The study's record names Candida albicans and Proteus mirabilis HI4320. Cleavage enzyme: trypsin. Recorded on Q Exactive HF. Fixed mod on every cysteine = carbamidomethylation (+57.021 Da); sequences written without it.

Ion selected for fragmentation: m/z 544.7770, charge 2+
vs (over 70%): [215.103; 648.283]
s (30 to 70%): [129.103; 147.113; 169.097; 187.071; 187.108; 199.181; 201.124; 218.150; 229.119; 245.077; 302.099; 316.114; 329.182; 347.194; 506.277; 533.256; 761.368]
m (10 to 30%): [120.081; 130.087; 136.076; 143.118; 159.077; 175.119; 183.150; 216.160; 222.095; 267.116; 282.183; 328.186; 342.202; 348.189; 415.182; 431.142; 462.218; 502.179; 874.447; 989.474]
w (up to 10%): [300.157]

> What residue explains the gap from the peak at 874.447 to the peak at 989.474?
A gap of 115.027 fits aspartate (D), residue mass 115.027.

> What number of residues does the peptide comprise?
The peptide is 10 residues long.

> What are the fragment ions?
y_1 at 147.113, y_2 at 218.150, y_3 at 347.194, y_4 at 462.218, y_5 at 533.256, y_6 at 648.283, y_7 at 761.368, y_8 at 874.447, y_9 at 989.474, b_2 at 215.103, b_3 at 328.186, y_1-H2O at 129.103, y_1-NH3 at 130.087, y_2-NH3 at 201.124, y_3-H2O at 329.182, a_2 at 187.108, int DA-CO at 159.077, int DA at 187.071, int DL at 229.119, int DE at 245.077, int LDA at 300.157, int DAD at 302.099, int ADE at 316.114, int DLL at 342.202, int LDAD at 415.182, int DADE at 431.142

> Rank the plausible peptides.
1. VDLLDADEAK [0.99]